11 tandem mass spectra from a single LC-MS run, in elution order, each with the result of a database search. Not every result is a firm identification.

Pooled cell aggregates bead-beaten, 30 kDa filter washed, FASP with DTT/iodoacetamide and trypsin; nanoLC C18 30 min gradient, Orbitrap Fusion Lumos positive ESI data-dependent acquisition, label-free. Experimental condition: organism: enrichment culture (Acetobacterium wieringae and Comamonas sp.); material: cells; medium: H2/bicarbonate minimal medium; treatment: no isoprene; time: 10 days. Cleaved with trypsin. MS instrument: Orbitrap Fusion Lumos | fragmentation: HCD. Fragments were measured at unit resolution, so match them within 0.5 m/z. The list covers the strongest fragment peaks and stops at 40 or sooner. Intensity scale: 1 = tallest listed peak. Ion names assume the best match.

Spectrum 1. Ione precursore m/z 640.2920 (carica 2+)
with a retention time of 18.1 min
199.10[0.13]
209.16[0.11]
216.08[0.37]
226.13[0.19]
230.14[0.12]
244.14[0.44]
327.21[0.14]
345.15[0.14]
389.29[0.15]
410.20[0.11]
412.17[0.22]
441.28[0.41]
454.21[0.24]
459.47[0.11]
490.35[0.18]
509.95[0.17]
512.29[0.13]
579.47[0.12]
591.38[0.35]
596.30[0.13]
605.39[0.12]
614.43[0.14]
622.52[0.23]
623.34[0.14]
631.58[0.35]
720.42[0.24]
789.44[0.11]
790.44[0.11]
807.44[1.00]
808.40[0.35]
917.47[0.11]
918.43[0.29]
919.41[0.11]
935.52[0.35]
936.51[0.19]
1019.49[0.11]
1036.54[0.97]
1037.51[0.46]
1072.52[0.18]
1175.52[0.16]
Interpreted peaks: y3 +NQK = 389.29; y4 +T = 490.35; y5 +T = 591.38; y6 +E = 720.42; y7 +S = 807.44; y8 +Q = 935.52; y9 +T = 1036.54; b2 +NE = 244.14; b3 +T = 345.15; y7-18 = 789.44; y8-18 = 917.47; y8-17 = 918.43; y8-18^2+ = 459.47; y9-17 = 1019.49; y9-18^2+ = 509.95; b2-18 = 226.13; b3-18 = 327.21; a2 = 216.08; precursor-18^2+ = 631.58; y7 M+1 = 808.40; y8-17 M+1 = 919.41; y8 M+1 = 936.51; y9 M+1 = 1037.51
Best hit: NETQSETTNQK (0.99)
Neutral mass: 1278.569 Da

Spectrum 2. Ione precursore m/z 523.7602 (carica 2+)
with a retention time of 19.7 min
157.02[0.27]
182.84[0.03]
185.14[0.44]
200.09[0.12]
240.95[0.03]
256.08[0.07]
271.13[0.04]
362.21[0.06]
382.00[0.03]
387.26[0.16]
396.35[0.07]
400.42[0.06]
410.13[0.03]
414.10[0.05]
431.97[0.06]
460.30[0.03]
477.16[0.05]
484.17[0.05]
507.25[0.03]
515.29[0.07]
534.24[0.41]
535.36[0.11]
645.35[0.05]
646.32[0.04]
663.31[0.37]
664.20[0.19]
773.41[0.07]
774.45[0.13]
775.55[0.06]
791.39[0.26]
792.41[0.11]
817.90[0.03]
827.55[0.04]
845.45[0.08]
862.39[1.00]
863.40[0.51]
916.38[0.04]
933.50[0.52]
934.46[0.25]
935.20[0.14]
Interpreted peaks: y3 +SQK = 362.21; y4 +D = 477.16; y5 +G = 534.24; y6 +E = 663.31; y7 +Q = 791.39; y7^2+ = 396.35; y8 +A = 862.39; y9 +A = 933.50; b2 +IA = 185.14; b3 +A = 256.08; y4-17 = 460.30; y6-18 = 645.35; y7-18 = 773.41; y7-18^2+ = 387.26; y8-17 = 845.45; y9-17 = 916.38; a2 = 157.02; y5 M+1 = 535.36; y6 M+1 = 664.20; y7 M+1 = 792.41; y8 M+1 = 863.40; y9 M+1 = 934.46
Best hit: IAAQEGDSQK (0.99)
Neutral mass: 1045.506 Da

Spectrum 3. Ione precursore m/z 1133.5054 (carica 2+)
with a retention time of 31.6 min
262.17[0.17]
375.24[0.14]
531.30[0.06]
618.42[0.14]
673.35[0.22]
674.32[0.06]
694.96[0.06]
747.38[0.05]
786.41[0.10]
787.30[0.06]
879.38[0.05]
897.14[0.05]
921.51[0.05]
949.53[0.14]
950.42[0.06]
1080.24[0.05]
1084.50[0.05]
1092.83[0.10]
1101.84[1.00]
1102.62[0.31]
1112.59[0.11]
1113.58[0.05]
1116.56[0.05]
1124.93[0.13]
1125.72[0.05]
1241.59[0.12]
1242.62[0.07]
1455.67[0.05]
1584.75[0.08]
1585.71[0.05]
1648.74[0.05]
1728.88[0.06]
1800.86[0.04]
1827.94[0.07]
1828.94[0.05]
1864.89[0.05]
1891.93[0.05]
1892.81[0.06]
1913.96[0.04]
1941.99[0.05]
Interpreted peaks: y2 +DK = 262.17; y3 +I = 375.24; y5 +GV = 531.30; y6 +S = 618.42; y7 +E = 747.38; b6 = 673.35; b7 +L = 786.41; b8 +Y = 949.53; b9 +Y = 1112.59; b10 +E = 1241.59; b11^2+ +M[Oxidation] = 694.96; b13 +ME = 1648.74; b15^2+ +SG = 897.14; b16 +V = 1891.93; a8 = 921.51; a9 = 1084.50; b6 M+1 = 674.32; b7 M+1 = 787.30; b8 M+1 = 950.42; b9 M+1 = 1113.58; b10 M+1 = 1242.62; b16 M+1 = 1892.81
Best hit: TREGNDLYYEM[Oxidation]MESGVIDK (0.80); TREGNDLYYEMM[Oxidation]ESGVIDK (0.20)
Neutral mass: 2264.996 Da

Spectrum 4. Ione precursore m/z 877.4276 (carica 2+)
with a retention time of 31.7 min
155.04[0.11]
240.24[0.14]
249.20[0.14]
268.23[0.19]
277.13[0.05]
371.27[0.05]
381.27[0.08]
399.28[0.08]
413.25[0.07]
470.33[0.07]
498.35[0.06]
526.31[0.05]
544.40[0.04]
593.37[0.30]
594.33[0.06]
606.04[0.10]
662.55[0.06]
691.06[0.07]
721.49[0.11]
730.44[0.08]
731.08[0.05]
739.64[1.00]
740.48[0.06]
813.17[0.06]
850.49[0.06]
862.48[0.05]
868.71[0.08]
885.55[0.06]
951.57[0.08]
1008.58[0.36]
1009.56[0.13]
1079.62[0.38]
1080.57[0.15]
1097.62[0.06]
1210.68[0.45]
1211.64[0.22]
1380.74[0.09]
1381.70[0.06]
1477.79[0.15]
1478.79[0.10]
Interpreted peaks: y3 +YAK = 381.27; y5 +PD = 593.37; y6 +K = 721.49; y7 +E = 850.49; y8 +T = 951.57; y9 +G = 1008.58; y10 +A = 1079.62; y11 +M = 1210.68; y11^2+ = 606.04; y12^2+ +I = 662.55; y13 +G = 1380.74; y13^2+ = 691.06; y14 +P = 1477.79; y14^2+ = 739.64; y15^2+ +F = 813.17; b2 +EF = 277.13; b5 +PGI = 544.40; y14-18^2+ = 730.44; b4-18 = 413.25; b5-18 = 526.31; a2 = 249.20; precursor-18^2+ = 868.71; y5 M+1 = 594.33; y9 M+1 = 1009.56; y10 M+1 = 1080.57; y11 M+1 = 1211.64; y13 M+1 = 1381.70; y14 M+1 = 1478.79
Best hit: EFPGIMAGTEKPDYAK (0.99)
Neutral mass: 1752.841 Da

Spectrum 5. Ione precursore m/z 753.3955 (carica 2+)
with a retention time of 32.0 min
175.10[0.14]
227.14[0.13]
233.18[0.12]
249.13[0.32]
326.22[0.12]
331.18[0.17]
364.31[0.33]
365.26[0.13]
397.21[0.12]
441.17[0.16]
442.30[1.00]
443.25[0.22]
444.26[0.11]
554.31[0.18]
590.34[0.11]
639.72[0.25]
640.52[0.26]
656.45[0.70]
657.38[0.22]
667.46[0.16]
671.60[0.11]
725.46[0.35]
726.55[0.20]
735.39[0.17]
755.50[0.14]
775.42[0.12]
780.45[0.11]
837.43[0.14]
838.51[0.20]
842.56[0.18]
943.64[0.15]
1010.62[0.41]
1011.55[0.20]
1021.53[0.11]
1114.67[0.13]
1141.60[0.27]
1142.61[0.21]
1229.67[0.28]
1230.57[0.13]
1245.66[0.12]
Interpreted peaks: y3 +ALK = 331.18; y6 +PEV = 656.45; y7 +V = 755.50; y8 +S = 842.56; y9 +T = 943.64; y11 +GN = 1114.67; y12 +D = 1229.67; a2 = 249.13; a3 = 364.31; y6 M+1 = 657.38; y12 M+1 = 1230.57
Best hit: IYDGNTSVPEVALK (0.99)
Neutral mass: 1504.776 Da

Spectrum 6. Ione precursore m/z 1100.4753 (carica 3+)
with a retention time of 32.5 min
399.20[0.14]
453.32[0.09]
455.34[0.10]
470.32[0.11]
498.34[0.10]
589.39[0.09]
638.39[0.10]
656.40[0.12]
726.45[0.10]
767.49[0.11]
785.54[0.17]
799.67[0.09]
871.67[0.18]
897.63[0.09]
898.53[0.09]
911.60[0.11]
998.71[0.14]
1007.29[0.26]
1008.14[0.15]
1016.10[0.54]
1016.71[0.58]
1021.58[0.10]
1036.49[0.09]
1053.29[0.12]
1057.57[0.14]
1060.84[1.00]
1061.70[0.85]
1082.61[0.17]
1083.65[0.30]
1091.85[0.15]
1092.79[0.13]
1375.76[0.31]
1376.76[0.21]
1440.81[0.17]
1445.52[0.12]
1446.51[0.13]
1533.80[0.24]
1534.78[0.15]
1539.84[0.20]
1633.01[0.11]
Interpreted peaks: y7 = 589.39; y8 +H = 726.45; y10 +GQ = 911.60; y29^2+ = 1445.52; b16^2+ = 799.67; y16-18^2+ = 785.54; y32-18^3+ = 1060.84; b27-18^2+ = 1375.76
Best hit: TATHPQNGASFADLGEDEMEVGMGQHGEGGGGR (0.60)
Neutral mass: 3298.404 Da

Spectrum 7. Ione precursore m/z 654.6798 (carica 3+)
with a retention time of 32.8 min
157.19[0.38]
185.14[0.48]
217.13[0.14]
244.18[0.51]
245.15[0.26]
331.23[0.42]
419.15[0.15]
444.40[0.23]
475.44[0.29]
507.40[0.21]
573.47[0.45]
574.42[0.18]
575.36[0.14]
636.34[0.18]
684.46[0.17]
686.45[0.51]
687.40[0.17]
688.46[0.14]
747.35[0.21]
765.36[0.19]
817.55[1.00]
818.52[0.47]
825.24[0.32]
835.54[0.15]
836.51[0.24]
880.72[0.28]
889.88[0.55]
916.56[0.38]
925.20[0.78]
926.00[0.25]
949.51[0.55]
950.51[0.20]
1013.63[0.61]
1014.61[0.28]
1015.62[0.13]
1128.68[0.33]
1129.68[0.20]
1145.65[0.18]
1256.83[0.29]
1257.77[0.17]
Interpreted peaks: y2 +PK = 244.18; y3 +S = 331.23; y4 +I = 444.40; y6 +IE = 686.45; y7 +M = 817.55; y8 +V = 916.56; y9 +P = 1013.63; y9^2+ = 507.40; y10 +D = 1128.68; y11 +K = 1256.83; y14^2+ +TYQ = 825.24; y15^2+ +E = 889.88; y16^2+ +A = 925.20; b2 +IA = 185.14; b8 = 949.51; b8^2+ = 475.44; b10 +PV = 1145.65; y15-18^2+ = 880.72; a2 = 157.19; y5 or b10^2+ = 573.47; y6 M+1 = 687.40; y7 M+1 = 818.52; b8 M+1 = 950.51; y9 M+1 = 1014.61; y10 M+1 = 1129.68; y11 M+1 = 1257.77
Best hit: IAETYQKDPVMIEISPK (0.99)
Neutral mass: 1961.018 Da

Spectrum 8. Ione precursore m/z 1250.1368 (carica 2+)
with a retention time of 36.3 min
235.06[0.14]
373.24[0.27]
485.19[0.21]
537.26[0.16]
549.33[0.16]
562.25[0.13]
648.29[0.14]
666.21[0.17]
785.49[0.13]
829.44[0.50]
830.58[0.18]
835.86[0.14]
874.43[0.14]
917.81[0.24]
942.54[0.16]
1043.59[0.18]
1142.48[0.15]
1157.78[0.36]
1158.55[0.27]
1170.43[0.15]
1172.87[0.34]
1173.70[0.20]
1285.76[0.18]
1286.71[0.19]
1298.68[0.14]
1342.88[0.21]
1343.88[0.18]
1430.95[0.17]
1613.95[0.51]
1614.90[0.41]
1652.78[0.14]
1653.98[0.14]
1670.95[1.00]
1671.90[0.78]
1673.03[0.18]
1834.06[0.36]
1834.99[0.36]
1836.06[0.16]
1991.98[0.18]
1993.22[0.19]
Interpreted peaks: y3 +IIK = 373.24; y8 = 942.54; y9 +T = 1043.59; y10 +E = 1172.87; y11 +L = 1285.76; y12 +G = 1342.88; y15 +PSS = 1613.95; y16 +G = 1670.95; y16^2+ = 835.86; y17 +Y = 1834.06; y17^2+ = 917.81; y19 +GT = 1991.98; b7 = 666.21; b12 = 1157.78; b7-18 = 648.29; b17-18 = 1652.78; a2 = 235.06; a6 = 537.26; b8 or y7 = 829.44; y10 M+1 = 1173.70; y12 M+1 = 1343.88; y15 M+1 = 1614.90; y16 M+1 = 1671.90; y17 M+1 = 1834.99
Best hit: VYSSAGTYGPSSGLETINQDVIIK (0.90)
Neutral mass: 2498.259 Da

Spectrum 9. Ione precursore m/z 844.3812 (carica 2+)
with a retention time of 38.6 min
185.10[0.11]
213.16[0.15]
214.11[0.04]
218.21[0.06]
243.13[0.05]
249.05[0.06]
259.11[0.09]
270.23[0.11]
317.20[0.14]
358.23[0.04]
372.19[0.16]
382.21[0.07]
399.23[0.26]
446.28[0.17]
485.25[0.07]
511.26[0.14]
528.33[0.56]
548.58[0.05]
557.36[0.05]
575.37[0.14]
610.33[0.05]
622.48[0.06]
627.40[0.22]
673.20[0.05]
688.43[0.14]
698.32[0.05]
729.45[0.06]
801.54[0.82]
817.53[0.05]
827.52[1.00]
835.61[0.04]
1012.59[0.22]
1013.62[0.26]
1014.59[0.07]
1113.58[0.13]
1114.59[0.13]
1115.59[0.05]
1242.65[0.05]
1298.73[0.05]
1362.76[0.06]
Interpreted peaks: y9 = 1113.58; y10 +E = 1242.65; y12^2+ +SK = 729.45; b4 = 446.28; y7-18 = 817.53; b2-18 = 213.16; b6-18 = 688.43; y5 or b5 = 575.37
Best hit: DDSKEMFMEILSDK (0.90)
Neutral mass: 1686.748 Da

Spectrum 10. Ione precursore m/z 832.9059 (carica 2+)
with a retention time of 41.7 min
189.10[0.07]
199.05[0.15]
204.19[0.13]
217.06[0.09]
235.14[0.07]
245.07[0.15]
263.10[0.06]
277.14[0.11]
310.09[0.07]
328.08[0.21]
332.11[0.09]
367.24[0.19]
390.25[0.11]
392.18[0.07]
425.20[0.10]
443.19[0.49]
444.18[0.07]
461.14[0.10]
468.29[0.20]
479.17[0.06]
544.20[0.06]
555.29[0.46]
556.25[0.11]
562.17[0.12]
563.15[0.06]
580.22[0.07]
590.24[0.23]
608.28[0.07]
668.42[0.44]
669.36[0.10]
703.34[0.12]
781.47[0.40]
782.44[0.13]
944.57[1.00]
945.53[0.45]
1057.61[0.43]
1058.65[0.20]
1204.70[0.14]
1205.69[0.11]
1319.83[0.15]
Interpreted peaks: y2 +GK = 204.19; y3 +Y = 367.24; y4 +T = 468.29; y5 +S = 555.29; y6 +L = 668.42; y7 +L = 781.47; y8 +Y = 944.57; y9 +I = 1057.61; y10 +F = 1204.70; y11 +D = 1319.83; b2 +ES = 217.06; b4 +ED = 461.14; b5 +F = 608.28; b2-18 = 199.05; b3-18 = 328.08; b4-18 = 443.19; b5-18 = 590.24; b6-18 = 703.34; a2 = 189.10; a5 = 580.22; y5 M+1 = 556.25; y6 M+1 = 669.36; y7 M+1 = 782.44; y8 M+1 = 945.53; y9 M+1 = 1058.65; y10 M+1 = 1205.69
Best hit: ESEDFIYLLSTYGK (0.99)
Neutral mass: 1663.797 Da

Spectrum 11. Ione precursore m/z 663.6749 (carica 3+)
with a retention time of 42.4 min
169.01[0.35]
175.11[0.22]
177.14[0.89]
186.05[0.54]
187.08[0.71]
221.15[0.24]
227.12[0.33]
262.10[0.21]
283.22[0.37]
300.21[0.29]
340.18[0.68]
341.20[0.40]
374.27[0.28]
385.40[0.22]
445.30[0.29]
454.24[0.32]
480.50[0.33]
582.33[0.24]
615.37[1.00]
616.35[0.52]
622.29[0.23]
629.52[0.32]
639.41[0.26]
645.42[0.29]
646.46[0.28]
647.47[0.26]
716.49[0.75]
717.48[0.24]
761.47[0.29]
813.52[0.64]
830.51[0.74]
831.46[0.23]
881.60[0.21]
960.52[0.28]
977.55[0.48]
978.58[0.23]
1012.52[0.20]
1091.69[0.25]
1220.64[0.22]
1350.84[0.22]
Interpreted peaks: y3 +NLK = 374.27; y4 +A = 445.30; y6 +GL = 615.37; y7 +T = 716.49; y8 +N = 830.51; y9 +F = 977.55; y12 +IEM = 1350.84; b2 +GQ = 186.05; b3 +N = 300.21; b6 +PEL = 639.41; b8 +IE = 881.60; b9 +M = 1012.52; y9-17 = 960.52; y11-17 = 1220.64; b6-17 = 622.29; y6 M+1 = 616.35; y7 M+1 = 717.48; y8 M+1 = 831.46; y9 M+1 = 978.58
Best hit: GQNPELIEMFNTGLANLK (0.99)
Neutral mass: 1988.003 Da